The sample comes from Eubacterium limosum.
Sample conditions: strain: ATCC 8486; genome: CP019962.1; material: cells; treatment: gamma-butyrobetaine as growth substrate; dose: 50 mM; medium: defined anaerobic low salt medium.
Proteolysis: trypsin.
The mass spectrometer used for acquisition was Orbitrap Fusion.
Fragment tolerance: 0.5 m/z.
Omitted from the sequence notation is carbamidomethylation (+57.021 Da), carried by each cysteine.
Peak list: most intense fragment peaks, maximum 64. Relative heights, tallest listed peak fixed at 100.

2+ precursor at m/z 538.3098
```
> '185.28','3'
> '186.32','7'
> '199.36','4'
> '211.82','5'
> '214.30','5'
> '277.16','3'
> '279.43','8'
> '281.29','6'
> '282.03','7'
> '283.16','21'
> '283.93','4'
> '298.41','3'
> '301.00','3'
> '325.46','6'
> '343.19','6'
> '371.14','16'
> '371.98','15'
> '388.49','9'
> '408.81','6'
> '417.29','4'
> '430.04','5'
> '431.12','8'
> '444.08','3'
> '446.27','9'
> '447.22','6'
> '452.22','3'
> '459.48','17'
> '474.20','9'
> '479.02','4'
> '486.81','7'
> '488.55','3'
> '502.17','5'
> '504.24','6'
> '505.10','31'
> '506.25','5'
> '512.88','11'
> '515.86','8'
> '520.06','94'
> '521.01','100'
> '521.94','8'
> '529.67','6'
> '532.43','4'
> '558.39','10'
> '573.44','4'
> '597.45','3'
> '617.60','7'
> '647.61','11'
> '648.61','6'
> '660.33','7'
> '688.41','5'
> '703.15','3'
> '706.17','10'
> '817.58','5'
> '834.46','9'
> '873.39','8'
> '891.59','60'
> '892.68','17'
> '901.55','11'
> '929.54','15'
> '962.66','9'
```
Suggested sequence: IAGEFVAQLK, 99%
Chemical formula: C50H82N12O14 | Error: -2.1 ppm | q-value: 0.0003 | Order not fixed by the main ion series: Q8-L9
Annotated peaks:
891.59 → y8
892.68 → y8 iso1
459.48 → y4
371.14 → b4
929.54 → b9
901.55 → a9
558.39 → y5
388.49 → y3
446.27 → y8^2+
834.46 → y7
962.66 → y9
343.19 → a4
214.30 → a3
817.58 → y7-NH3
185.28 → b2